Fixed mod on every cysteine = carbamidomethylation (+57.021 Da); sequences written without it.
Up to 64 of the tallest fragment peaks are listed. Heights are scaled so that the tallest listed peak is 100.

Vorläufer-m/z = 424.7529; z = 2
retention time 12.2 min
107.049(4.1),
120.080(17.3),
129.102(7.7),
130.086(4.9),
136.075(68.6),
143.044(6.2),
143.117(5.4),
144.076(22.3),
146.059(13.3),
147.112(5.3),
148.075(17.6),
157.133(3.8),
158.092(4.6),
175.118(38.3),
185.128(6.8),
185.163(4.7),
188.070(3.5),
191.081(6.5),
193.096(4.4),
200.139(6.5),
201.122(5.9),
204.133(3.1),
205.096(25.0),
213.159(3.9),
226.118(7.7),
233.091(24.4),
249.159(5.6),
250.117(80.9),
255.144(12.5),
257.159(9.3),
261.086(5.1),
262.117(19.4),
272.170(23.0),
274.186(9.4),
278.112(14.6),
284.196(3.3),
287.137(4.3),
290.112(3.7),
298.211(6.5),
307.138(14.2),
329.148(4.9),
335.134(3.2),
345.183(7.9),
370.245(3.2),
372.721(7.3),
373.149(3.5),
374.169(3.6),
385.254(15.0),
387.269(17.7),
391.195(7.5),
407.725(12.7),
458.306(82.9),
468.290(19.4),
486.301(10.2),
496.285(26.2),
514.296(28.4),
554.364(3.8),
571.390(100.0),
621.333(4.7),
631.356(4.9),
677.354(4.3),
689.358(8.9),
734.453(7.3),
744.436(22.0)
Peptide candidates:
1) NYLALVR - 99%
Mods: none
Chemical formula: C39H65N11O10
Calculated mass: 847.4916 Da
Share of listed intensity explained: 52%
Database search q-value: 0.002
Precursor neutral mass: 847.491 Da
Fragment assignments:
107.049(4.1) unassigned,
120.080(17.3) unassigned,
129.102(7.7) unassigned,
130.086(4.9) unassigned,
136.075(68.6) Y immonium,
143.044(6.2) unassigned,
143.117(5.4) unassigned,
144.076(22.3) unassigned,
146.059(13.3) unassigned,
147.112(5.3) unassigned,
148.075(17.6) unassigned,
157.133(3.8) LA-CO internal,
158.092(4.6) y1-NH3,
175.118(38.3) y1,
185.128(6.8) LA internal,
185.163(4.7) LV-CO internal,
188.070(3.5) unassigned,
191.081(6.5) unassigned,
193.096(4.4) unassigned,
200.139(6.5) unassigned,
201.122(5.9) unassigned,
204.133(3.1) unassigned,
205.096(25.0) unassigned,
213.159(3.9) LV internal,
226.118(7.7) unassigned,
233.091(24.4) unassigned,
249.159(5.6) unassigned,
250.117(80.9) a2,
255.144(12.5) unassigned,
257.159(9.3) y2-NH3,
261.086(5.1) b2-NH3,
262.117(19.4) unassigned,
272.170(23.0) unassigned,
274.186(9.4) y2,
278.112(14.6) b2,
284.196(3.3) ALV internal,
287.137(4.3) unassigned,
290.112(3.7) unassigned,
298.211(6.5) LAL internal,
307.138(14.2) unassigned,
329.148(4.9) unassigned,
335.134(3.2) unassigned,
345.183(7.9) unassigned,
370.245(3.2) y3-NH3,
372.721(7.3) unassigned,
373.149(3.5) unassigned,
374.169(3.6) b3-NH3,
385.254(15.0) unassigned,
387.269(17.7) y3,
391.195(7.5) b3,
407.725(12.7) unassigned,
458.306(82.9) y4,
468.290(19.4) unassigned,
486.301(10.2) unassigned,
496.285(26.2) unassigned,
514.296(28.4) unassigned,
554.364(3.8) y5-NH3,
571.390(100.0) y5,
621.333(4.7) unassigned,
631.356(4.9) unassigned,
677.354(4.3) unassigned,
689.358(8.9) unassigned,
734.453(7.3) y6,
744.436(22.0) unassigned

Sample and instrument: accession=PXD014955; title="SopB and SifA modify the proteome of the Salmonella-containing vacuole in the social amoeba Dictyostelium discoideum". Species in the dataset: Dictyostelium discoideum and Salmonella enterica subsp. enterica serovar Typhimurium str. 14028S. The sample: fraction: gel slice 6. For digestion, trypsin was used. Fragment spectra were generated by HCD and measured on Q Exactive.